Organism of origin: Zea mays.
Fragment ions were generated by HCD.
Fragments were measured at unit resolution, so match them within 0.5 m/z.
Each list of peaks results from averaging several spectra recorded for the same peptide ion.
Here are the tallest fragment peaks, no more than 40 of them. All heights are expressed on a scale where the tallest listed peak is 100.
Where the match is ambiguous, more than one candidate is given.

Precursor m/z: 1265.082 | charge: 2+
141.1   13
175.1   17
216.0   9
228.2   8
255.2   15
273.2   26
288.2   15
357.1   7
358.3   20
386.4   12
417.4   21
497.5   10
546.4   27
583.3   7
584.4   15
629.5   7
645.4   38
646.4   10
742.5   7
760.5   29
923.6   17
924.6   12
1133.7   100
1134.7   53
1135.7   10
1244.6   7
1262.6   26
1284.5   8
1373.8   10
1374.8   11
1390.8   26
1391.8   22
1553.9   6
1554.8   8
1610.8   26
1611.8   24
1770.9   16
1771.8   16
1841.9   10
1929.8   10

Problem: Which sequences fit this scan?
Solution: GTNIQSSAC[Carbamidomethyl]GYQEPLYDVEELR
ID confidence: 99%

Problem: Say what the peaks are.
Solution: 141.1 b(2)-H2O; 175.1 y(1); 255.2 b(3)-H2O; 273.2 b(3); 288.2 y(2); 358.3 a(4); 386.4 b(4); 417.4 y(3); 497.5 b(5)-NH3; 546.4 y(4); 583.3 b(6)-H2O; 584.4 b(6)-NH3; 645.4 y(5); 646.4 y(5) isotope; 760.5 y(6); 923.6 y(7); 924.6 y(7) isotope; 1133.7 y(9); 1134.7 y(9) isotope; 1244.6 y(10)-H2O; 1262.6 y(10); 1373.8 y(11)-NH3; 1390.8 y(11); 1391.8 y(11) isotope; 1553.9 y(12); 1610.8 y(13); 1611.8 y(13) isotope; 1770.9 y(14); 1771.8 y(14) isotope; 1841.9 y(15)

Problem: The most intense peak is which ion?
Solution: m/z 1133.7 is labelled y(9), which refers to the last 9 residues (PLYDVEELR), charge 1+.